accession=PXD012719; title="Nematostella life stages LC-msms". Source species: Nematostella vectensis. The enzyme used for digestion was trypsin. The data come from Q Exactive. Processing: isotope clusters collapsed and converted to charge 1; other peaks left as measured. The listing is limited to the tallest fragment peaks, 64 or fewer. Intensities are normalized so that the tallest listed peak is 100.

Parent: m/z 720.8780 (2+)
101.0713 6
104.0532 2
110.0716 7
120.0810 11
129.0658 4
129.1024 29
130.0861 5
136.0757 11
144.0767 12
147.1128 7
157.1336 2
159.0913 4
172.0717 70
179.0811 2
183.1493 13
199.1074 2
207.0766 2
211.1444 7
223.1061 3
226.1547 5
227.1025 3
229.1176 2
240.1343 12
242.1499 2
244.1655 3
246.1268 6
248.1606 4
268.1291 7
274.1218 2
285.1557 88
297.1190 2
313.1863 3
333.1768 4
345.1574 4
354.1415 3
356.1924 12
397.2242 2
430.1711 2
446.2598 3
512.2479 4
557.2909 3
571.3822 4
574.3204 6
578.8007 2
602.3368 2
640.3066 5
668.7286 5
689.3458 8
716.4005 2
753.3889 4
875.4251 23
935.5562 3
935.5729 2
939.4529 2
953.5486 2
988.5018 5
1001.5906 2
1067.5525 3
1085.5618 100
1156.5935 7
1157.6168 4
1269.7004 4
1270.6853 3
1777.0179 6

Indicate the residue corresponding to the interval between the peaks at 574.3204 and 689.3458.
That is a gap of 115.0254, so it matches aspartate (D) (residue mass 115.0269).

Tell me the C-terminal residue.
Lysine, i.e. K.

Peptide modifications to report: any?
Yes; carbamylation on the N-terminus.

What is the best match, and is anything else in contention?
[Carbamyl]-QLAPIWDQLGEK, very likely, 90%

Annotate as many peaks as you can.
- imm Q, 101.0713
- y1-H2O, 129.1024
- y1-NH3, 130.0861
- a1, 144.0767
- y1, 147.1128
- imm W, 159.0913
- b1, 172.0717
- internal-PI-CO, 183.1493
- internal-PI, 211.1444
- internal-QL, 242.1499
- b2-NH3, 268.1291
- b2, 285.1557
- y3, 333.1768
- b3, 356.1924
- internal-PIW, 397.2242
- internal-WDQ, 430.1711
- y4, 446.2598
- internal-PIWD, 512.2479
- y5-NH3, 557.2909
- y5, 574.3204
- y10++, 578.8007
- internal-PIWDQ, 640.3066
- y6, 689.3458
- internal-PIWDQL, 753.3889
- y7, 875.4251
- y8, 988.5018
- y9-H2O, 1067.5525
- y9, 1085.5618
- y10, 1156.5935